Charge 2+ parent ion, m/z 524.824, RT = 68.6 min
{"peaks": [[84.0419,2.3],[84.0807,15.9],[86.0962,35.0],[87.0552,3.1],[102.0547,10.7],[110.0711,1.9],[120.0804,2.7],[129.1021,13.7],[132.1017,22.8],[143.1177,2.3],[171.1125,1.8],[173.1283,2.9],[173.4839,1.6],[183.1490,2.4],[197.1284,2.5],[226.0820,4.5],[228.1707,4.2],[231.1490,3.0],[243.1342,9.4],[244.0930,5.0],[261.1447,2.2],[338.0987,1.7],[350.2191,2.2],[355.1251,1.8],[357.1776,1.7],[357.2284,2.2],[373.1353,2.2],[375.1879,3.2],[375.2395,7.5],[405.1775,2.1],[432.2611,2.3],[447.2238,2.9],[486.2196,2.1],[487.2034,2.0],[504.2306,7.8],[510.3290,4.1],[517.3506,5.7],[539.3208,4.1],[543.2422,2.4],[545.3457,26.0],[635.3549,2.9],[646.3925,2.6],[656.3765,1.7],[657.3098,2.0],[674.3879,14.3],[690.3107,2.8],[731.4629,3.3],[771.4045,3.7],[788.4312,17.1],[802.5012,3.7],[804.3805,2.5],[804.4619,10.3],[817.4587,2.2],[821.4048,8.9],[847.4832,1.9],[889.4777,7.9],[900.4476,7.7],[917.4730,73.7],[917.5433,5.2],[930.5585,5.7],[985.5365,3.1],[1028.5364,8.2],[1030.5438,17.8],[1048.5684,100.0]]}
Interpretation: KLPAEPPALL (prob. 90%)
Modified residues: none; Formula: C50H85N11O13; Monoisotopic mass: 1047.6328 Da; Share of listed intensity explained: 20%; Residues the ladder does not order: K1-E5, P6-A8
Peak assignments: {"K-17 immonium": 84.0807, "L/I immonium": 86.0962, "E immonium": 102.0547, "y1": 132.1017, "y5": 510.3290, "b5": 539.3208, "b8": 804.4619, "b9": 917.5433}
Probably co-isolated: KVFGLENEL [z=2] - b2 228.1707, y2 261.1447, y3 375.1879, b3 375.2395, b4 432.2611, y4 504.2306, b5 545.3457, b6 674.3879, b7 788.4312, y7 821.4048, b8 917.4730

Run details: The specimen is from Homo sapiens. Experimental condition: run type: fraction series; strain: SK-N-MC expressing HLA-A*02:01; material: cells; health: Ewing sarcoma; treatment: untreated; extract: HLA class I peptides (bb7.2 immunoprecipitation); fraction: 4. Enzyme field: none; sample not digested. Measurements were performed with Orbitrap Fusion as the instrument.